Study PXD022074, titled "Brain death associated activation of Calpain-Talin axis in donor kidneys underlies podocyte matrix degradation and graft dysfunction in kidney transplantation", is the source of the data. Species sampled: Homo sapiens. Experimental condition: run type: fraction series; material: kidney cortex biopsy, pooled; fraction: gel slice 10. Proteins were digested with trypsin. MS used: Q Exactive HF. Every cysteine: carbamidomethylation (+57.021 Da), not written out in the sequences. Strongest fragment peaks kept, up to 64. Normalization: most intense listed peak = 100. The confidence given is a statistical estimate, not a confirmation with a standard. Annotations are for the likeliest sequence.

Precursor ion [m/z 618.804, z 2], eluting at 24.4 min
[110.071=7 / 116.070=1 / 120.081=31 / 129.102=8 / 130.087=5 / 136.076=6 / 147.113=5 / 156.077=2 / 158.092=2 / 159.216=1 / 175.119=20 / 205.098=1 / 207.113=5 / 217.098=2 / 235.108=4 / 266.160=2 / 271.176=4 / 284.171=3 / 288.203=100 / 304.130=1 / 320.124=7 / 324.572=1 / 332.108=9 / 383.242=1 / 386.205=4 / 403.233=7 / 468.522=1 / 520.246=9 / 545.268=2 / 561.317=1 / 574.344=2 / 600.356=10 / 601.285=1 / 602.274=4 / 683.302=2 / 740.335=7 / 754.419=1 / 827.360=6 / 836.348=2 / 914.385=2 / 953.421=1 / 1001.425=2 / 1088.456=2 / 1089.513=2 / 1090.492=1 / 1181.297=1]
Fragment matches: 147.11 [y1 +K]; 284.17 [y2 +H]; 383.24 [y3 +V]; 754.42 [y6 +NKE]; 545.27 [y9^2 +GDY]; 205.10 [b2 +FG]; 320.12 [b3 +D]; 1090.49 [b9]; 129.10 [y1-H2O]; 130.09 [y1-NH3]; 266.16 [y2-H2O]; 836.35 [b7-H2O]; 110.07 [immonium H]; 120.08 [immonium F]; 136.08 [immonium Y]
Likeliest peptide: FGDYNKEVHK
How sure: near certain
Elemental formula: C56H81N15O17
Monoisotopic mass: 1235.5935 Da
Source protein: Ezrin (EZR, P15311)
Location: 134-143
Residues whose order the peaks leave open: N5-E7